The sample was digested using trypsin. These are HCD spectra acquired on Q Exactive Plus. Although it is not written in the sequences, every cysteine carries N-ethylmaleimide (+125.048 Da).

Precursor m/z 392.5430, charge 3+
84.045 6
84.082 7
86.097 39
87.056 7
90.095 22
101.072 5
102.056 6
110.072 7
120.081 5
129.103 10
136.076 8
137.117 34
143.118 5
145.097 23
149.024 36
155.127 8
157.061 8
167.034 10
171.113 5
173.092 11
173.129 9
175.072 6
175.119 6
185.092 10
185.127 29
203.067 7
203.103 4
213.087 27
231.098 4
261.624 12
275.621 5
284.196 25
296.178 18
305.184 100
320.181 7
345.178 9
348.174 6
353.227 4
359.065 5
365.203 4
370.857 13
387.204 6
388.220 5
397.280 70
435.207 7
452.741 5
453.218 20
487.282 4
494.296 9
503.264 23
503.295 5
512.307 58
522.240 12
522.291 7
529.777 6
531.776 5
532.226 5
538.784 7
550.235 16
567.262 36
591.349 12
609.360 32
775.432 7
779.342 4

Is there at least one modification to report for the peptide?
Yes, the peptide has a heavy SILAC label on K3 and a heavy SILAC label on R11.

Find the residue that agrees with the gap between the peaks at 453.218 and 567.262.
The separation is 114.044, consistent with asparagine (N) at residue mass 114.043.

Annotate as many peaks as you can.
185.127 y1 +R(+10) | 284.196 y2 +V | 397.280 y3 +L | 512.307 y4 +D | 609.360 y5 +P | 305.184 y5++ | 487.282 y9++ | 203.067 b2 +SD | 453.218 b5 +K(+8)GG | 567.262 b6 +N | 779.342 b8 +PD | 494.296 y4-H2O | 591.349 y5-H2O | 296.178 y5-H2O++ | 435.207 b5-H2O | 550.235 b6-NH3 | 275.621 b6-NH3++ | 175.072 a2 | 185.092 PD-CO internal | 213.087 PD internal | 365.203 K(+8)GGN internal | 86.097 imm. L/I | 87.056 imm. N

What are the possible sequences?
SDK(+8)GGNPDLVR(+10)
Reliability: 0.99

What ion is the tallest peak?
You are looking at y5++ at m/z 305.184, which corresponds to the last 5 residues (PDLVR), charge 2+.

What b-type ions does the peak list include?
b2, b5, b6 and b8.